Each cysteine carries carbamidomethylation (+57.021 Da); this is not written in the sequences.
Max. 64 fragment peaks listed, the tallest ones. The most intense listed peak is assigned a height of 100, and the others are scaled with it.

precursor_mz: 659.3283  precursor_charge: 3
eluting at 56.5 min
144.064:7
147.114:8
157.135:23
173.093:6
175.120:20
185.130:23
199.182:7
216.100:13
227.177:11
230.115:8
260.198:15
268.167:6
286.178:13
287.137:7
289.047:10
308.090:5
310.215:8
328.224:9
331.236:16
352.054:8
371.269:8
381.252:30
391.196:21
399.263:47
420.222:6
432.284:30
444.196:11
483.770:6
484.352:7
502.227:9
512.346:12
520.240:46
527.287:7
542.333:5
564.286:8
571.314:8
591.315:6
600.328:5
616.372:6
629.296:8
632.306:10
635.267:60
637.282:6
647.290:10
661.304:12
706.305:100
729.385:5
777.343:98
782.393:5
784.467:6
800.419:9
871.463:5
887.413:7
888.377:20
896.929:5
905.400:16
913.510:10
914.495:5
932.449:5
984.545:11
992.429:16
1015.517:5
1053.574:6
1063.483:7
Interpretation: IATQKLEEASQAADESER (confident, 99%)
Monoisotopic mass: 1974.9494 Da | Intensity explained: 60% | Bonds covered: 13 of 17 | Order not fixed by the main ion series: I1-A2, Q4-K5, L6-E7, S16-E17
Peak assignments: 157.14 -> a2 | 173.09 -> internal AT | 175.12 -> y1 | 185.13 -> b2 | 216.10 -> internal SQ | 230.12 -> internal TQ | 268.17 -> b3-H2O | 286.18 -> b3 | 287.14 -> y2-NH3 | 391.20 -> y3 | 444.20 -> y8-H2O++ | 483.77 -> b9-H2O++ | 502.23 -> y4-H2O | 520.24 -> y4 | 527.29 -> b10-H2O++ | 542.33 -> b5 | 591.32 -> b11-H2O++ | 635.27 -> y5 | 706.31 -> y6 | 777.34 -> y7 | 784.47 -> b7 | 888.38 -> y8-NH3 | 905.40 -> y8 | 913.51 -> b8 | 984.55 -> b9 | 992.43 -> y9 | 1053.57 -> b10-H2O

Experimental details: The study's record names Ixodes scapularis and Oryctolagus cuniculus. The study identifies proteins forming the inner core layer of Ixodes scapularis attachment cement, aiming to find targets whose disruption would prevent tick feeding. Cement was isolated by laser-capture microdissection from cryosections of rabbit skin biopsies at sites where adult female ticks had been attached for 6 h or 24 h, and proteins were identified by LC-MS/MS, with unfed tick mouthparts used for comparison. Recorded for this sample: extract: urea protein extract, trypsin digest. Digestion of the proteins employed trypsin. Measurements were performed with Q Exactive HF as the instrument.